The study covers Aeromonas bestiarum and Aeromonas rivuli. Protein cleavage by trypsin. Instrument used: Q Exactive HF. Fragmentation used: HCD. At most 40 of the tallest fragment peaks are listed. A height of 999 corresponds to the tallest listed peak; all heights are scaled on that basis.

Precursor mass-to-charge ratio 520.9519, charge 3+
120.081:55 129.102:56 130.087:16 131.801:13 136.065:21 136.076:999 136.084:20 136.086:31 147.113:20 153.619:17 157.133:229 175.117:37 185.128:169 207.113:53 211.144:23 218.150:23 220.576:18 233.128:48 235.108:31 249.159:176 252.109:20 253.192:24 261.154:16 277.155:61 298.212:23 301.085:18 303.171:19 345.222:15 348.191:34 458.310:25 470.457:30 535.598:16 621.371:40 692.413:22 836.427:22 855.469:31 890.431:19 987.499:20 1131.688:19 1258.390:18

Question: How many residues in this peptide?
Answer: Peptide length = 13 residues.

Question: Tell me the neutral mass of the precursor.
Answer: 1559.834 Da; that is (m/z − 1.00728) times 3.

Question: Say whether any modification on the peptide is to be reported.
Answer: No modification to report.

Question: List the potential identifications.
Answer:
  YLALLPYTDLHNK, 0.99

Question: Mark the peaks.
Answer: imm. Y at 136.076, a2+ at 249.159, b2+ at 277.155, y1-H2O+ at 129.102, b3+ at 348.191, int. LAL at 298.212, int. LP at 211.144, y1+ at 147.113, int. HN at 252.109, y8+ at 987.499, y7+ at 890.431, y2+ at 261.154, y1-NH3+ at 130.087
Probable co-eluting peptide: LAYAYLLGR (2+), giving y1+ at 175.117, b2+ at 185.128, y3+ at 345.222, y4+ at 458.310, y5+ at 621.371, y6+ at 692.413, y7+ at 855.469